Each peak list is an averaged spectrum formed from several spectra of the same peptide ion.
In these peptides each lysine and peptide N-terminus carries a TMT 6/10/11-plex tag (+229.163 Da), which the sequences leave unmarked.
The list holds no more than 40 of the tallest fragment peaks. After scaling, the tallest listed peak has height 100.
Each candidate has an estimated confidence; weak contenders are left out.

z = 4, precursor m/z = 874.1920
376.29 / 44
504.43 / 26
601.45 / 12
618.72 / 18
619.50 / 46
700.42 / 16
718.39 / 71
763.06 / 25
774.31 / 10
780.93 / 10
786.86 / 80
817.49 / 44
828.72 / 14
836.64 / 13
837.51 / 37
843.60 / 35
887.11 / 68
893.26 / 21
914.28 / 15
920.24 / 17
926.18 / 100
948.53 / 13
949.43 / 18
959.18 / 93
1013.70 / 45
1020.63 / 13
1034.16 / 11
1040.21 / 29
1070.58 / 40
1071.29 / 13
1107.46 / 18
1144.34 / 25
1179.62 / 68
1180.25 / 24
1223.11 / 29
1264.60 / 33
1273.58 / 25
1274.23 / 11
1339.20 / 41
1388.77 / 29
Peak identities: y1 (376.29), y2 (504.43), y3 (619.50), y4 (718.39), y5 (817.49), y6 (948.53), b7 (1107.46), b14++ (949.43), b15++ (1013.70), b17++ (1070.58), b18++ (1144.34), b19++ (1179.62), b20++ (1223.11), b21++ (1273.58), b22++ (1339.20), b23++ (1388.77), y3-H2O (601.45), y4-H2O (700.42), b21-H2O++ (1264.60)
Candidates, best first:
1. IWSYNDVYTDGRPTQGGFASTMVVDQK (99%)
Modified residues: only the fixed ones | Formula: C150[13C]8H239N37[15N]2O48S | Explained intensity: 49% | Cleavages seen: 13 of 26 | From protein: Probable cinnamyl alcohol dehydrogenase (CAD, O24562) | Order taken from the database: I1-V7, Y8-T14

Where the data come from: Sample organism: Zea mays. Frag. method: CID. MS2 resolution: low (0.5 m/z tolerance).